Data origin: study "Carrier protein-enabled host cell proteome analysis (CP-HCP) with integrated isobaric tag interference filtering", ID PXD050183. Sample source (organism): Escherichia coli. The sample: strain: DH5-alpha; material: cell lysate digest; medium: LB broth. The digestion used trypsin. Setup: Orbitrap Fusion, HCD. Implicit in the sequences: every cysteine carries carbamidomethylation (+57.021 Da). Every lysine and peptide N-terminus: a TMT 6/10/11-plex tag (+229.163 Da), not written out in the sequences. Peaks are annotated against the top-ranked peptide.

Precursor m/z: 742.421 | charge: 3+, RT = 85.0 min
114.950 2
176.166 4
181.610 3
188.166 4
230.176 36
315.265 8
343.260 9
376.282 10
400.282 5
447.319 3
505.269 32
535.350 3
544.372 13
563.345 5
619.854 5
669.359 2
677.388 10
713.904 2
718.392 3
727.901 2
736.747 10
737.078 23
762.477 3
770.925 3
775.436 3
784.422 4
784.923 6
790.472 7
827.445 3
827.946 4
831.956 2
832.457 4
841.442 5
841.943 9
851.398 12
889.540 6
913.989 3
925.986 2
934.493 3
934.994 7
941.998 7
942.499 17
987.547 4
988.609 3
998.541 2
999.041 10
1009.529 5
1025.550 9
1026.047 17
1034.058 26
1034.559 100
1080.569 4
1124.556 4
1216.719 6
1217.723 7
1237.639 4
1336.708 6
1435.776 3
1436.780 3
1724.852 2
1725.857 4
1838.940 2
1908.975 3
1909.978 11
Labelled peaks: no ion series assigned
Interpretation: no peptide assigned